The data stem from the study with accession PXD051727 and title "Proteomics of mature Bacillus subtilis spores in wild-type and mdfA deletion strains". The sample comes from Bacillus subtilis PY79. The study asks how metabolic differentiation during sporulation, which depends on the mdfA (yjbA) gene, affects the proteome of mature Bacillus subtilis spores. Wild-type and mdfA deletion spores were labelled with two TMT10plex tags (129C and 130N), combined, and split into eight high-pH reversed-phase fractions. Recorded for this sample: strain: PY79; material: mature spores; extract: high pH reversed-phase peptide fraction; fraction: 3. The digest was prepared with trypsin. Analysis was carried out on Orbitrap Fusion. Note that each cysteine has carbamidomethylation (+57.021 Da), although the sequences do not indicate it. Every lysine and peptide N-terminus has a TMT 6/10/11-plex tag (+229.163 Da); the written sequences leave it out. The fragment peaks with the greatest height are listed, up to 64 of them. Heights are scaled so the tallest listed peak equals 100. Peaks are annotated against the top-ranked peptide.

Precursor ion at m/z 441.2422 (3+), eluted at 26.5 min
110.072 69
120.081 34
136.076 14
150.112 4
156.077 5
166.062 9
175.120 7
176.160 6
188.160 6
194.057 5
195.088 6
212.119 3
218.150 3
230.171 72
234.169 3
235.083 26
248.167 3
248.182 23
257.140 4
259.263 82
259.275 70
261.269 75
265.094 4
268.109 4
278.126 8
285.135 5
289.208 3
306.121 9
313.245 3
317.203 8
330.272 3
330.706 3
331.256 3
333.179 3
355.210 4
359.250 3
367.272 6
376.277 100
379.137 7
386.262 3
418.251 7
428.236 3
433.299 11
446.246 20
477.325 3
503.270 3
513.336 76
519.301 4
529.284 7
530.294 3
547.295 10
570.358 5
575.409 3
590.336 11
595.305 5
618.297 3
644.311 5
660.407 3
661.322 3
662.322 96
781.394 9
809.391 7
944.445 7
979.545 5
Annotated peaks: 376.277 y1, 513.336 y2, 660.407 y3, 330.706 y3^2, 503.270 y6^2, 317.203 b1, 446.246 b2, 547.295 b3, 662.322 b4, 809.391 b5, 359.250 y1-17, 428.236 b2-18, 529.284 b3-18, 644.311 b4-18, 289.208 a1, 418.251 a2, 519.301 a3, 781.394 a5, 257.140 FH-28 internal, 285.135 FH internal, 110.072 H immonium, 120.081 F immonium, 230.171 intact tag
Peptide candidates:
- SETDFHK: 99%
Mass error: -2.4 ppm
Bonds covered: 6 of 6
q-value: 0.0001
From protein: Uncharacterized protein YpbF (ypbF, P50732)
Residues: 99-105
Precursor neutral mass: 1320.705 Da